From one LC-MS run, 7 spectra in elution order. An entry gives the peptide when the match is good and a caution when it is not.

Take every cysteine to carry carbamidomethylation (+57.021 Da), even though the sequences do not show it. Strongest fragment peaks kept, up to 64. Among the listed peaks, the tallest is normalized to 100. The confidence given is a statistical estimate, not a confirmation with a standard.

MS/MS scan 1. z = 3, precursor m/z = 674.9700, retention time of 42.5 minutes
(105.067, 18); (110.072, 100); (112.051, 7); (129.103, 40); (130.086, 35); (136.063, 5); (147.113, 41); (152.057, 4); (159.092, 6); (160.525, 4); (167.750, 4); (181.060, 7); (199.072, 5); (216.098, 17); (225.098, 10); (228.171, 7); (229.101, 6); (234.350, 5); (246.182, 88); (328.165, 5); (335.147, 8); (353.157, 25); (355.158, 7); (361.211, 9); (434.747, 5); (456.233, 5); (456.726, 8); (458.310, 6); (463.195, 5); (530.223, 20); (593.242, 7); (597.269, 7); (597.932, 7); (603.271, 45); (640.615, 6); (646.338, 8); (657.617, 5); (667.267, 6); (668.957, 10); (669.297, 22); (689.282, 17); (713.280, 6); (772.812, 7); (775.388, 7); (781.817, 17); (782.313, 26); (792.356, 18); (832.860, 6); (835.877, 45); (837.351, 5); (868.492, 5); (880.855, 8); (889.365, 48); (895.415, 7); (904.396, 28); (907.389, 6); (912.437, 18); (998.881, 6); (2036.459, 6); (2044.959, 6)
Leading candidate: SQHSSSSSHWHQ(deam)EGVDVK (confidence 99%)
Monoisotopic mass: 2021.8827 Da
Error: +2.7 ppm
Ions assigned:
- y1+, 147.113
- y2+, 246.182
- y3+, 361.211
- y6+, 646.338
- y7+, 775.388
- y8+, 912.437
- y8++, 456.726
- y14++, 792.356
- y15++, 835.877
- y16++, 904.396
- y16+++, 603.271
- b2+, 216.098
- b3+, 353.157
- b9++, 463.195
- b12++, 689.282
- b14++, 782.313
- b16++, 889.365
- y1-H2O+, 129.103
- y1-NH3+, 130.086
- y2-H2O+, 228.171
- y8-NH3+, 895.415
- b2-NH3+, 199.072
- b3-H2O+, 335.147
- b16-NH3++, 880.855
- parent-H2O+++, 668.957
- parent-NH3+++, 669.297
- internal HS, 225.098
- Imm-H, 110.072
- Imm-W, 159.092

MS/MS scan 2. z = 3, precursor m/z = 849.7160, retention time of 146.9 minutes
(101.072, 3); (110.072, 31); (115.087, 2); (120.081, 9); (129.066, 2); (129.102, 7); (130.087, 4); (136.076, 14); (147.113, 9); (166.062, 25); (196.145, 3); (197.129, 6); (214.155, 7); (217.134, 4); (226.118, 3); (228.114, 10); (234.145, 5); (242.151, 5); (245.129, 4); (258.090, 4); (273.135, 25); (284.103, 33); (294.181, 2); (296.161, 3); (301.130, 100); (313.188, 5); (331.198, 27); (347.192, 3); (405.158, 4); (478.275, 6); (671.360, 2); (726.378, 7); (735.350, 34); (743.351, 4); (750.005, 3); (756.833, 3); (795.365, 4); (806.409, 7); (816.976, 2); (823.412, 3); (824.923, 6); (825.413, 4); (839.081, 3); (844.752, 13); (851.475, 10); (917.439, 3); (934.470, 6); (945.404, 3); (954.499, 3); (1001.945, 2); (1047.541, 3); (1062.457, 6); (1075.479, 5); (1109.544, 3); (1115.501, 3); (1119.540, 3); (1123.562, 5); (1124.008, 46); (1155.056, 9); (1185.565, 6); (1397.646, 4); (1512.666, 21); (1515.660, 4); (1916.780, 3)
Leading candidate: YHPFLYDRETYPDDPCFPSK (confidence 99%)
Monoisotopic mass: 2546.1213 Da
Error: +1.9 ppm
Ions assigned:
- y1+, 147.113
- y2+, 234.145
- y3+, 331.198
- y6+, 735.350
- y9+, 1062.457
- y15++, 945.404
- y16++, 1001.945
- y17++, 1075.479
- y18++, 1124.008
- y19+++, 795.365
- b2+, 301.130
- b11++, 743.351
- y1-H2O+, 129.102
- y1-NH3+, 130.087
- y3-H2O+, 313.188
- y18-NH3++, 1115.501
- a2+, 273.135
- internal PF-CO, 217.134
- internal PF, 245.129
- internal PC, 258.090
- internal PCF, 405.158
- Imm-H, 110.072
- Imm-F, 120.081
- Imm-Y, 136.076

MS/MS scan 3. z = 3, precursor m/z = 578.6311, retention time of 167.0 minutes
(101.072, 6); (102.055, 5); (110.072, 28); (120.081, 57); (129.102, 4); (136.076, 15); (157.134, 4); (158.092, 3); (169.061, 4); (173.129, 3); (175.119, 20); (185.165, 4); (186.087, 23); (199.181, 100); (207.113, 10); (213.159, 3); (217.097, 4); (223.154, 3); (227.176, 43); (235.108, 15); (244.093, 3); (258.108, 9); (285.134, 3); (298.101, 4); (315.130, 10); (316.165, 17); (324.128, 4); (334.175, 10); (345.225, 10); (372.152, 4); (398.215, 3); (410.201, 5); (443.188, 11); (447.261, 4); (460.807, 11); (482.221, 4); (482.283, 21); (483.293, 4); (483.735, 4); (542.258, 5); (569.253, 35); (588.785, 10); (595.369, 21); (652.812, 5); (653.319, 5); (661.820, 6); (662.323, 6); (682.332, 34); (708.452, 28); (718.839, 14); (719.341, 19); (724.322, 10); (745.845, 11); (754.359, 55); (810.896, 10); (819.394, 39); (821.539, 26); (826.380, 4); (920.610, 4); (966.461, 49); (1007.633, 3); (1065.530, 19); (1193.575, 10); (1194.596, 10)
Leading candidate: LLANQ(deam)QVFHISCFR (confidence 80%); alternatively LLANQQ(deam)VFHISCFR (confidence 10%); alternatively LLAN(deam)QQVFHISCFR (confidence 5%)
Ions assigned, taking the likeliest candidate:
- y1+, 175.119
- y3+, 482.221
- y4+, 569.253
- y5+, 682.332
- y6+, 819.394
- y6++, 410.201
- y7+, 966.461
- y7++, 483.735
- y8+, 1065.530
- y10++, 661.820
- y11++, 718.839
- y12++, 754.359
- y13++, 810.896
- b2+, 227.176
- y1-NH3+, 158.092
- y9-NH3++, 588.785
- y10-H2O++, 652.812
- y12-NH3++, 745.845
- a2+, 199.181
- internal AN, 186.087
- internal NQ(deam), 244.093
- internal Q(deam)Q, 258.108
- internal FH, 285.134
- internal ANQ(deam), 315.130
- internal NQ(deam)Q, 372.152
- internal ANQ(deam)Q, 443.188
- Imm-Q, 101.072
- Imm-H, 110.072
- Imm-F, 120.081
- y10-H2O++ M+1, 653.319
- y10++ M+1, 662.323
- y11++ M+1, 719.341

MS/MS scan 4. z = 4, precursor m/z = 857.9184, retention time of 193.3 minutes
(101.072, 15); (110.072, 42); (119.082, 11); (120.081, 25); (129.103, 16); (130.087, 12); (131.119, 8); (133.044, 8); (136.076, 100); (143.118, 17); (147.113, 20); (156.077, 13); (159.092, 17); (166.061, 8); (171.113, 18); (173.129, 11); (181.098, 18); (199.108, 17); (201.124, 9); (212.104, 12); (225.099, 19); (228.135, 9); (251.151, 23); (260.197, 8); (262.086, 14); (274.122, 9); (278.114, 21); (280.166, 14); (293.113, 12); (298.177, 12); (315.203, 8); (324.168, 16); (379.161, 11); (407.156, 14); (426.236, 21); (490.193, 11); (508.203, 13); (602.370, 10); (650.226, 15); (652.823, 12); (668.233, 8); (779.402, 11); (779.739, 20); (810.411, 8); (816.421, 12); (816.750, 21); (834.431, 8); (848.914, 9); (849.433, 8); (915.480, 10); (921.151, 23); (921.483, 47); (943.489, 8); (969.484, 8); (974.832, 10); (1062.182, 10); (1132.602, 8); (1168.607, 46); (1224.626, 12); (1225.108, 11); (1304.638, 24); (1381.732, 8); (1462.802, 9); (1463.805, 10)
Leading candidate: GGYETCPTVQPNMLNVHLLPHTHDDVGWLK (confidence 90%)
Monoisotopic mass: 3427.6442 Da
Error: +0.1 ppm
Ions assigned:
- y1+, 147.113
- y2+, 260.197
- y5+, 602.370
- y8+, 969.484
- y11+, 1304.638
- y11++, 652.823
- y14++, 834.431
- y20++, 1168.607
- y20+++, 779.402
- y24+++, 921.151
- b3+, 278.114
- b4+, 407.156
- b5+, 508.203
- b6+, 668.233
- y1-H2O+, 129.103
- y1-NH3+, 130.087
- b5-H2O+, 490.193
- b6-H2O+, 650.226
- a4+, 379.161
- internal PT-CO, 171.113
- internal TV-CO, 173.129
- internal PT-H2O, 181.098
- internal PT, 199.108
- internal TV, 201.124
- internal PN, 212.104
- internal VQ, 228.135
- internal HL, 251.151
- internal TC, 262.086
- internal PTV-H2O, 280.166
- internal YE, 293.113
- internal PTV, 298.177
- internal PTVQ, 426.236
- Imm-Q, 101.072
- Imm-H, 110.072
- Imm-C(cam), 133.044
- Imm-Y, 136.076
- Imm-W, 159.092
- y20+++ M+1, 779.739
- y24+++ M+1, 921.483

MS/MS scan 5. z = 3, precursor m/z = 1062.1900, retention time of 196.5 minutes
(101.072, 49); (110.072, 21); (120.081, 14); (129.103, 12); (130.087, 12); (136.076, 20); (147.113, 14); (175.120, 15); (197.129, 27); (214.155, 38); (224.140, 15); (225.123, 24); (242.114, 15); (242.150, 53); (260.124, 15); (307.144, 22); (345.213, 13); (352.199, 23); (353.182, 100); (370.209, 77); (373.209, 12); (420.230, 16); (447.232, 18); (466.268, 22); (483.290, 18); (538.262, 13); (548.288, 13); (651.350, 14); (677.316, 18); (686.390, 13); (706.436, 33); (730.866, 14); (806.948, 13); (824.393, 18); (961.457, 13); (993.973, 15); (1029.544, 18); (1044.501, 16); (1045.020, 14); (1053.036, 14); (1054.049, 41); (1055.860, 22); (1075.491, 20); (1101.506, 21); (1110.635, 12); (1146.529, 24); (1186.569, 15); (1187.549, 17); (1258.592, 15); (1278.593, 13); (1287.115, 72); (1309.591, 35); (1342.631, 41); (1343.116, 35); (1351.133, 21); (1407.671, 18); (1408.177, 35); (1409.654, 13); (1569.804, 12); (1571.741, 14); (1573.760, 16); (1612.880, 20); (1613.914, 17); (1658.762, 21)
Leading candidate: QLQLQGGSGLNTGSALSYVYANHFTEAGGSR as its M+1 isotope (confidence 90%)
Monoisotopic mass: 3182.5381 Da
Ions assigned:
- y1+, 175.120
- y5+, 447.232
- y7+, 677.316
- y8+, 824.393
- y9+, 961.457
- y10+, 1075.491
- y11+, 1146.529
- y12+, 1309.591
- y14+, 1571.741
- y15+, 1658.762
- y19++, 993.973
- y20++, 1044.501
- y21++, 1101.506
- y23++, 1186.569
- y25++, 1258.592
- y26++, 1287.115
- y27++, 1351.133
- y28++, 1407.671
- b2+, 242.150
- b3+, 370.209
- b4+, 483.290
- y26-NH3++, 1278.593
- y27-NH3++, 1342.631
- b2-H2O+, 224.140
- b2-NH3+, 225.123
- b3-H2O+, 352.199
- b3-NH3+, 353.182
- b4-NH3+, 466.268
- b6-NH3+, 651.350
- a1+, 101.072
- a2+, 214.155
- parent-H2O+++, 1055.860
- Imm-H, 110.072
- Imm-F, 120.081
- Imm-Y, 136.076
- y28++ M+1, 1408.177

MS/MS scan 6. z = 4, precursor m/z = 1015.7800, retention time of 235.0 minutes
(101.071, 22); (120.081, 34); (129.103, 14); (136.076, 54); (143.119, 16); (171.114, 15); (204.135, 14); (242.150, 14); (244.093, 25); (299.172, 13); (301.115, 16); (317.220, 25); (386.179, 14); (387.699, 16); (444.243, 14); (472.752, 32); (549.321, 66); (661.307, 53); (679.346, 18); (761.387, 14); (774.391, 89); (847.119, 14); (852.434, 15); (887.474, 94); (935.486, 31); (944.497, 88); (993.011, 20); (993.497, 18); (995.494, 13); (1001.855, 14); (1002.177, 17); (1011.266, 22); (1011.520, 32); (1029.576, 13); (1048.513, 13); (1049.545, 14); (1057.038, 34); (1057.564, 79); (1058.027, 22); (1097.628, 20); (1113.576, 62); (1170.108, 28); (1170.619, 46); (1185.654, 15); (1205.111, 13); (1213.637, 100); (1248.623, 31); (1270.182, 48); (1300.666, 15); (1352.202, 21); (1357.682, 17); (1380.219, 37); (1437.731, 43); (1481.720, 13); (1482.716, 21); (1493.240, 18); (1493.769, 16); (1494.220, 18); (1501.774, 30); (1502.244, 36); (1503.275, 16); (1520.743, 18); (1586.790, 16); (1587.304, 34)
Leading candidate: RNDFQLIGIQDGYLSLLQDSGEVREDLRLPEGDLGK as its M+1 isotope (confidence 90%)
Monoisotopic mass: 4058.0709 Da
Ions assigned:
- y2+, 204.135
- y3+, 317.220
- y10+, 1097.628
- y10++, 549.321
- y17++, 935.486
- y18++, 993.011
- y19++, 1057.038
- y20++, 1113.576
- y21++, 1170.108
- y22++, 1213.637
- y23++, 1270.182
- y23+++, 847.119
- y25++, 1380.219
- y26++, 1437.731
- y27++, 1501.774
- y29++, 1586.790
- b3+, 386.179
- b5+, 661.307
- b6+, 774.391
- b6++, 387.699
- b7+, 887.474
- b7++, 444.243
- b8+, 944.497
- b8++, 472.752
- b9+, 1057.564
- b10+, 1185.654
- b11+, 1300.666
- b12+, 1357.682
- b12++, 679.346
- b13+, 1520.743
- b26++, 1481.720
- y1-H2O+, 129.103
- y19-NH3++, 1048.513
- y22-NH3++, 1205.111
- y27-NH3++, 1493.240
- b15-NH3++, 852.434
- parent-NH3++++, 1011.266
- internal IG-CO, 143.119
- internal IG, 171.114
- internal QL, 242.150
- internal QD, 244.093
- internal GIQ, 299.172
- internal QDG, 301.115
- Imm-Q, 101.071
- Imm-F, 120.081
- Imm-Y, 136.076
- parent-NH3++++ M+1, 1011.520
- y21++ M+1, 1170.619
- y29++ M+1, 1587.304

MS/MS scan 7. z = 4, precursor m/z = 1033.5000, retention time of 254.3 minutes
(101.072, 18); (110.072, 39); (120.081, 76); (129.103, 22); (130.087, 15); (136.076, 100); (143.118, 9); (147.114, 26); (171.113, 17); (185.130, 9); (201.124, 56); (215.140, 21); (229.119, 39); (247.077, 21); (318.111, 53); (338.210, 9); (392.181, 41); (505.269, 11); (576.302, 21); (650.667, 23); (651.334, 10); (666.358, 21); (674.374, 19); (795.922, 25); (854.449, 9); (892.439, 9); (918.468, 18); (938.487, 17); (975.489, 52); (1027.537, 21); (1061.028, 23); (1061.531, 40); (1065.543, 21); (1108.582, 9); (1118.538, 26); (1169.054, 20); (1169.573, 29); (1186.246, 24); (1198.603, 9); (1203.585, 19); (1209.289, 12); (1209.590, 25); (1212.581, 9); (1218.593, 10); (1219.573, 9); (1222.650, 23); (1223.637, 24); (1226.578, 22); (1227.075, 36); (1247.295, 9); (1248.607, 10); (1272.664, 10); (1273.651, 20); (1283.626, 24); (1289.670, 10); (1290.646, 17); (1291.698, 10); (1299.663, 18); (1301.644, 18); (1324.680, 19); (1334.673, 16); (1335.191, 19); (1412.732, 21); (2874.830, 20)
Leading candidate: DLYLASVFHATAFELDTDGNPFDQDIYGREELRSPK as its M+1 isotope (confidence 75%); alternatively DLYLASVFHATAFELDTDGN(deam)PFDQDIYGREELRSPK (confidence 10%)
Ions assigned, taking the likeliest candidate:
- y1+, 147.114
- y11++, 674.374
- y13++, 795.922
- y16++, 975.489
- y16+++, 650.667
- y18++, 1061.028
- y19++, 1118.538
- y20++, 1169.054
- y21++, 1226.578
- b2+, 229.119
- b3+, 392.181
- b4+, 505.269
- b5+, 576.302
- b12+, 1289.670
- y1-H2O+, 129.103
- y1-NH3+, 130.087
- a2+, 201.124
- internal LA, 185.130
- Imm-Q, 101.072
- Imm-H, 110.072
- Imm-F, 120.081
- Imm-Y, 136.076
- y18++ M+1, 1061.531
- y21++ M+1, 1227.075

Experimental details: Sampled organism(s): Homo sapiens. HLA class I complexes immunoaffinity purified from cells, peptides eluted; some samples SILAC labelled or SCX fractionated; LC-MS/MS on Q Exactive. The sample: material: cells; extract: HLA class I bound peptides (immunoprecipitation); fraction: SCX fraction 3. Fragmentation was done with HCD.